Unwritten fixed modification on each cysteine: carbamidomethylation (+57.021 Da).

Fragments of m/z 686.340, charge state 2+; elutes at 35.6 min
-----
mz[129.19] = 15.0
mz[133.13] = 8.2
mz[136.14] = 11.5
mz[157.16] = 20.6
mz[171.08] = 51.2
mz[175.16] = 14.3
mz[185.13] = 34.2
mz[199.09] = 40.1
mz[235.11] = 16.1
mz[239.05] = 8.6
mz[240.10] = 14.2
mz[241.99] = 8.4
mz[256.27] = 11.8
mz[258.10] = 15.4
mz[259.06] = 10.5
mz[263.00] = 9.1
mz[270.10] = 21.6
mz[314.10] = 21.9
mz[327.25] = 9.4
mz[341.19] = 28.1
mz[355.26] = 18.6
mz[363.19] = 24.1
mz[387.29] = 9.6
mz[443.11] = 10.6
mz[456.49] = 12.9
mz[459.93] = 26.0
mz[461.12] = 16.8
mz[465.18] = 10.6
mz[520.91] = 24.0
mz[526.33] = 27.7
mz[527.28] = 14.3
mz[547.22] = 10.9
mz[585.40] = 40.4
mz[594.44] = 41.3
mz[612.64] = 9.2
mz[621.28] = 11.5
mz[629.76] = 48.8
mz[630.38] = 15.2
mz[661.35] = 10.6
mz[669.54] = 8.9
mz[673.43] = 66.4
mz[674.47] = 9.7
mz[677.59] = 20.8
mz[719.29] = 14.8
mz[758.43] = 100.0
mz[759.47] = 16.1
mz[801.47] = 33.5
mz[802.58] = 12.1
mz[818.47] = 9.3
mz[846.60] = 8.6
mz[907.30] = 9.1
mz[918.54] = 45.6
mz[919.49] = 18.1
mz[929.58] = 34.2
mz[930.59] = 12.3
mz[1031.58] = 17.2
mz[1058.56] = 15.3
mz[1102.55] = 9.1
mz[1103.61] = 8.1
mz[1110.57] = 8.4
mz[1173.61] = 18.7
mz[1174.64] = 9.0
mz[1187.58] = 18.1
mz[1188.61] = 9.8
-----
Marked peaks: y1 at 175.16, y3 at 363.19, y4 at 526.33, y5 at 673.43, y6 at 801.47, y7 at 929.58, y8 at 1058.56, y9 at 1187.58, y9^2 at 594.44, y10^2 at 629.76, b2 at 185.13, b3 at 314.10, b4 at 443.11, b7 at 846.60, y9-18^2 at 585.40, a7 at 818.47, a2 or y1-18 at 157.16, parent-18^2 at 677.59, immonium Y at 136.14, y5 iso1 at 674.47, y6 iso1 at 802.58, y7 iso1 at 930.59, y9 iso1 at 1188.61
Best candidate: LAEEQKFYGMR - 99%
Monoisotopic mass: 1370.6653 Da
Bonds covered: 9 of 10
Residues whose order the peaks leave open: G9-M10

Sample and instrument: This sample is of Methylorubrum extorquens PA1 origin. Recorded for this sample: strain: PA1; material: bacterial cells. Enzyme: trypsin. Recorded with HCD fragmentation (instrument: Orbitrap Fusion). Fragment m/z values are accurate only to about 0.5.